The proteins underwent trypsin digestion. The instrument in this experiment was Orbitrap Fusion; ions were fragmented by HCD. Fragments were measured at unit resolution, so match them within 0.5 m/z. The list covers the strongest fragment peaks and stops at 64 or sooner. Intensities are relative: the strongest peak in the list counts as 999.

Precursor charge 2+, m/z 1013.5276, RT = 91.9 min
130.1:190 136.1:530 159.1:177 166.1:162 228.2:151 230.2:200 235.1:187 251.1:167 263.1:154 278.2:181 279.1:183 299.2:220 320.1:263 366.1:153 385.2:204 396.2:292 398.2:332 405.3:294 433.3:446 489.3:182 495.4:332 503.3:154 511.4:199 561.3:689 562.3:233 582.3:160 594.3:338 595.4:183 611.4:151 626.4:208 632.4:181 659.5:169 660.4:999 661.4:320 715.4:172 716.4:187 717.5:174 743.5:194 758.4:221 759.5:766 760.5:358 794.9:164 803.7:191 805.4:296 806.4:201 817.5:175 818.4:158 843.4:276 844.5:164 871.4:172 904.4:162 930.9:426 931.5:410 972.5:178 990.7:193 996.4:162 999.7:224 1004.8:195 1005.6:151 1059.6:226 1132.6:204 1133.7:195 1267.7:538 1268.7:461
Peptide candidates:
- (+27.99)-HPGLQVVPVVEQPEAGWR [medium]
Precursor neutral mass: 2025.041 Da
Fragment matches: W immonium (159.1); b1+ (166.1); a2+ (235.1); b2+ (263.1); b3+ (320.1); a4+ (405.3); b4+ (433.3); y4+ (489.3); b5+ (561.3); b5+ isotope (562.3); a6+ (632.4); b6+ (660.4); b6+ isotope (661.4); y6+ (715.4); b7+ (759.5); b7+ isotope (760.5); y7+ (843.4); y7+ isotope (844.5); y17++ (930.9); y8+ (972.5); p-H2O++ (1004.8); y11+ (1267.7); y11+ isotope (1268.7)